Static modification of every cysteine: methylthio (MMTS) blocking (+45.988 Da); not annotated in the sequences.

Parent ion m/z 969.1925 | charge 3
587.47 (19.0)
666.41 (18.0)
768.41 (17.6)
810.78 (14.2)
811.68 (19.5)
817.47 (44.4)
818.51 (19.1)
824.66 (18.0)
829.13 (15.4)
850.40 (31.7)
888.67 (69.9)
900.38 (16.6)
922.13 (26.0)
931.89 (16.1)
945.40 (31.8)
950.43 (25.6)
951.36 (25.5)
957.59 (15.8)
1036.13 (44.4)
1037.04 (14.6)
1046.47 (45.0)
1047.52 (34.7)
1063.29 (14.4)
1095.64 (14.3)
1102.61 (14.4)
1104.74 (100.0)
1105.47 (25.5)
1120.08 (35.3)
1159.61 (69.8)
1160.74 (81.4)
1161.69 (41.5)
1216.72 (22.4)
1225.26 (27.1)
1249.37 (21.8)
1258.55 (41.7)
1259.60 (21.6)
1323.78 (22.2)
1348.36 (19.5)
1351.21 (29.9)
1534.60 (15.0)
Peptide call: LEDVQLHDLGEVGEIVITKDDTLILK
Confidence: 99%
Other contenders: n/a
Theoretical neutral mass: 2904.5696 Da; Intensity explained: 67%; Species: Bemisia tabaci; Neutral mass: 2904.556 Da; Order taken from the database: L1-E2, Q5-L6, G10-E11, G13-E14, T22-I24, L25-K26
Peaks accounted for:
587.47 (19.0) = y5
666.41 (18.0) = ?
768.41 (17.6) = ?
810.78 (14.2) = ?
811.68 (19.5) = ?
817.47 (44.4) = y7
818.51 (19.1) = y7 iso1
824.66 (18.0) = b15(2+)
829.13 (15.4) = y15(2+)
850.40 (31.7) = y23(3+)
888.67 (69.9) = y24(3+)
900.38 (16.6) = ?
922.13 (26.0) = y17(2+)
931.89 (16.1) = ?
945.40 (31.8) = y8
950.43 (25.6) = b8
951.36 (25.5) = ?
957.59 (15.8) = ?
1036.13 (44.4) = y19(2+)
1037.04 (14.6) = ?
1046.47 (45.0) = y9
1047.52 (34.7) = y9 iso1
1063.29 (14.4) = b9
1095.64 (14.3) = y20-18(2+)
1102.61 (14.4) = b20(2+)
1104.74 (100.0) = y20(2+)
1105.47 (25.5) = ?
1120.08 (35.3) = ?
1159.61 (69.8) = y10
1160.74 (81.4) = ?
1161.69 (41.5) = ?
1216.72 (22.4) = ?
1225.26 (27.1) = y22(2+)
1249.37 (21.8) = b11
1258.55 (41.7) = y11
1259.60 (21.6) = y11 iso1
1323.78 (22.2) = b24(2+)
1348.36 (19.5) = b12
1351.21 (29.9) = ?
1534.60 (15.0) = b14

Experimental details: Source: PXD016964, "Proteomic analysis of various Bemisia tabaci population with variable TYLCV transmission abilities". Sample species: Bemisia tabaci. The sample: material: whole adult insects; medium: cotton seedlings. Protein cleavage by trypsin. The peptides were measured on LTQ Orbitrap Velos. The fragment scans are low resolution (about ±0.5 m/z).